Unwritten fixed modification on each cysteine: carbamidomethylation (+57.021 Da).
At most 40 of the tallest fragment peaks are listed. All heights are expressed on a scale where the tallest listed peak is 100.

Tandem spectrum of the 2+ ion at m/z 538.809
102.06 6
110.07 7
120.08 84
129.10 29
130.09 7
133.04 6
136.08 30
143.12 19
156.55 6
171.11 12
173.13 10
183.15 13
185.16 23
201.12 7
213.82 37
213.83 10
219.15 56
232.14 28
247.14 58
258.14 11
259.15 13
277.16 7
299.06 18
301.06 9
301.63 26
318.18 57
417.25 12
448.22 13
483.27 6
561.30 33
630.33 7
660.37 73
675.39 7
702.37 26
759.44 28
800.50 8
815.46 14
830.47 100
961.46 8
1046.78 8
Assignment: VFAVVLTDGR (50%); VFAVVITDGR (50%)
Ion assignments under the best match:
m/z 120.08: imm F
m/z 143.12: internal-AV-CO
m/z 171.11: internal-AV
m/z 219.15: a2
m/z 232.14: y2
m/z 247.14: b2
m/z 318.18: b3
m/z 417.25: b4
m/z 448.22: y4
m/z 561.30: y5
m/z 660.37: y6
m/z 759.44: y7
m/z 830.47: y8

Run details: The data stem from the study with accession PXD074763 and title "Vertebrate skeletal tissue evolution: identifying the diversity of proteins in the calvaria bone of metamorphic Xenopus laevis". Source species: Xenopus laevis. Sample details: material: calvaria bone (frontoparietal); time: stage NF60 (metamorphic tadpole). The digest was prepared with trypsin. Spectrometer: Q Exactive HF-X. These are deconvoluted peaks, so an ion of higher charge, the precursor included, can appear at its 1+ m/z.